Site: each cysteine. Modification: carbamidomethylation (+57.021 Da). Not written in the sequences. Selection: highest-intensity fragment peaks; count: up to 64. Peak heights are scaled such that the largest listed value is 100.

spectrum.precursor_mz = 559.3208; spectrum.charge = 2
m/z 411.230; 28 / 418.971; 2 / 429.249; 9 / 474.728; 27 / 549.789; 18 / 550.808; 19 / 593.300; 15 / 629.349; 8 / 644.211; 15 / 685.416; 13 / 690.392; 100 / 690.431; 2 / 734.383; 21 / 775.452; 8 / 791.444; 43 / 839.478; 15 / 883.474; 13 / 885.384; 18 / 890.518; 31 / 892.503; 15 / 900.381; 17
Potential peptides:
1. LNVTPLFASR (0.90)
Molecular formula: C51H84N14O14 | Calculated monoisotopic mass: 1116.6291 Da | Precursor error: -1.9 ppm | Backbone bonds with an ion: 3 of 9 | Order not shown by the fragments: L1-N2, P5-R10
What each peak is:
m/z 411.230; 28 b4-NH3 / 418.971; 2 none / 429.249; 9 internal PLFA / 474.728; 27 none / 549.789; 18 none / 550.808; 19 precursor-NH3^2+ / 593.300; 15 none / 629.349; 8 none / 644.211; 15 none / 685.416; 13 none / 690.392; 100 y6 / 690.431; 2 none / 734.383; 21 none / 775.452; 8 none / 791.444; 43 y7 / 839.478; 15 b8-NH3 / 883.474; 13 none / 885.384; 18 none / 890.518; 31 y8 / 892.503; 15 none / 900.381; 17 none

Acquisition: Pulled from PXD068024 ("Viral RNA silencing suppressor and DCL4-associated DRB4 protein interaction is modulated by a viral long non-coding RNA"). The sample under study is from Nicotiana benthamiana. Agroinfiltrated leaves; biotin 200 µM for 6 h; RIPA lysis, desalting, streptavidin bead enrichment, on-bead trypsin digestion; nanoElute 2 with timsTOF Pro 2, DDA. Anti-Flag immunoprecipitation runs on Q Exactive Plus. Experimental condition: material: leaf; treatment: TurboID-EYFP-p14 (bait); extract: streptavidin enrichment of biotinylated proteins; dose: 200 µM biotin; time: 40 h post-infiltration plus 6 h biotin; method: timsTOF Pro 2, DDA. Cleavage enzyme: trypsin.